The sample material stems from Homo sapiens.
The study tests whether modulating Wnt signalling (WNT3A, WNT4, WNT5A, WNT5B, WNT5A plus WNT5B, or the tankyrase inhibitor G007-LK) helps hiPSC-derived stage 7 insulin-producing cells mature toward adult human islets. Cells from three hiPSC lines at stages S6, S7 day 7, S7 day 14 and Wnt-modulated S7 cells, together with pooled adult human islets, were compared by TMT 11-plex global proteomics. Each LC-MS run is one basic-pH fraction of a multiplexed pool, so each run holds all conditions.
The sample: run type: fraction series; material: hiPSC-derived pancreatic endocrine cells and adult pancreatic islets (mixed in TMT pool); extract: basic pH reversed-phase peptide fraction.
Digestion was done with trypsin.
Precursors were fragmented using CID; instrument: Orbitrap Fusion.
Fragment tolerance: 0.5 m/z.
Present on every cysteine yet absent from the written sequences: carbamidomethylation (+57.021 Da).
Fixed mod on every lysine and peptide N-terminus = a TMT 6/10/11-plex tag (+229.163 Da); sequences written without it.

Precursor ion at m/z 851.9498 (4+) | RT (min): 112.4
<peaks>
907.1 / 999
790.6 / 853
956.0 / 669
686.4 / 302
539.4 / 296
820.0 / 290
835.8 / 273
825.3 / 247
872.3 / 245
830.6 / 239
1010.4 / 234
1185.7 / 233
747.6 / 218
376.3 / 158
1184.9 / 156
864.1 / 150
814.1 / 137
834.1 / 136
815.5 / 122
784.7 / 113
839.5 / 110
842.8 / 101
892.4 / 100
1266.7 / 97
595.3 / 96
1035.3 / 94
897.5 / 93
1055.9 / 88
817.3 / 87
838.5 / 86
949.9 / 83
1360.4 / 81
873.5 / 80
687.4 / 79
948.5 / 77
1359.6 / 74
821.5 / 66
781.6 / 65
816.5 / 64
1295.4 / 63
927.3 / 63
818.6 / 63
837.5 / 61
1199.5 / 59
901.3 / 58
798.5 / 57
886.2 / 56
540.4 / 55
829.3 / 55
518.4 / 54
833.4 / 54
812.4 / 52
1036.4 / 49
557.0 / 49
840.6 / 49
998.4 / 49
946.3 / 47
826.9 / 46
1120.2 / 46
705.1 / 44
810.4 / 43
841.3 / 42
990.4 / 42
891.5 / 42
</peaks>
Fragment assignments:
y1	376.3
y2	539.4
y3	686.4
y4	815.5
y5	872.3
y6^2	518.4
b6	1185.7
b11^2	892.4
b11^3	595.3
b12^2	948.5
b14^2	1055.9
b15^3	747.6
b16^3	790.6
b17^2	1266.7
b18^2	1295.4
b18^3	864.1
b19^3	907.1
b20^3	956.0
b21^3	1010.4
y4-17	798.5
y2 13C	540.4
y3 13C	687.4
y4 13C	816.5
y5 13C	873.5
Top candidate: TKPIWTRNPDDITNEEYGEFYK with an M+1 precursor
Reliability: 0.90
Intensity explained: 60%; Backbone bonds with an ion: 11 of 21; Protein match: Heat shock protein HSP 90-alpha (HSP90AA1, P07900); Order taken from the database: T1-T6, R7-D11, T13-N14